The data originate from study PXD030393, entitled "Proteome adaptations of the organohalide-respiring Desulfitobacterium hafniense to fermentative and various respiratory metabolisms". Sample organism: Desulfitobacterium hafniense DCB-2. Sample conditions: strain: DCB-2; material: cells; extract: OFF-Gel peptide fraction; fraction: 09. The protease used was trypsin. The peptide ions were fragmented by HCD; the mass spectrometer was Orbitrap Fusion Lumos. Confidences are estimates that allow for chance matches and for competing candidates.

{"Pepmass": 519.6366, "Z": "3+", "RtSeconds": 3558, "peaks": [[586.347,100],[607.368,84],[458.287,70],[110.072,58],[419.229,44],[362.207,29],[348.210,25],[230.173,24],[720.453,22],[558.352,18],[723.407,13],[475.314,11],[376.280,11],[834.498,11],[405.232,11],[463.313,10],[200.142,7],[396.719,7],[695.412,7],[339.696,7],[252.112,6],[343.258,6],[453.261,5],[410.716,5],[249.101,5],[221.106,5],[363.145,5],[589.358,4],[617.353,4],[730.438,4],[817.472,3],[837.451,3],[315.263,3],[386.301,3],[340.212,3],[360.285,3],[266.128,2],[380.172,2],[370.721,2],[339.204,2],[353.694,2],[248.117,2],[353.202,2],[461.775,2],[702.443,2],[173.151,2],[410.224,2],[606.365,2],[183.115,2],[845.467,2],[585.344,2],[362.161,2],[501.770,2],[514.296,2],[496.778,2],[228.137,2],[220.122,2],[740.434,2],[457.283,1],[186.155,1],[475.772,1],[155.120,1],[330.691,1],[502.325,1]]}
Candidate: [TMT6plex]-LDQHNISGSK[TMT6plex]
Posterior probability: 0.99
Alternative assignments: nothing close
Modifications: a TMT 6/10/11-plex tag on the N-terminus and a TMT 6/10/11-plex tag on K10 | Monoisotopic mass: 1555.8724 Da | Precursor mass error: +10.0 ppm | Bond coverage: 8 of 9 | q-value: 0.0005 | Protein match: Uncharacterized protein (Dhaf_0862, B8FX39) | Order taken from the database: S7-G8
Fragment matches: [(376.280, "y1"), (463.313, "y2"), (607.368, "y4"), (720.453, "y5"), (834.498, "y6"), (343.258, "b1"), (458.287, "b2"), (586.347, "b3"), (723.407, "b4"), (362.207, "b4^2"), (837.451, "b5"), (419.229, "b5^2"), (475.772, "b6^2"), (502.325, "y3-H2O"), (589.358, "y4-H2O"), (702.443, "y5-H2O"), (817.472, "y6-NH3"), (353.202, "b4-H2O^2"), (353.694, "b4-NH3^2"), (410.224, "b5-H2O^2"), (410.716, "b5-NH3^2"), (315.263, "a1"), (558.352, "a3"), (695.412, "a4"), (200.142, "internal NI-CO"), (228.137, "internal NI"), (252.112, "internal HN"), (266.128, "internal QH"), (380.172, "internal QHN"), (110.072, "H immonium"), (230.173, "cleaved tag")]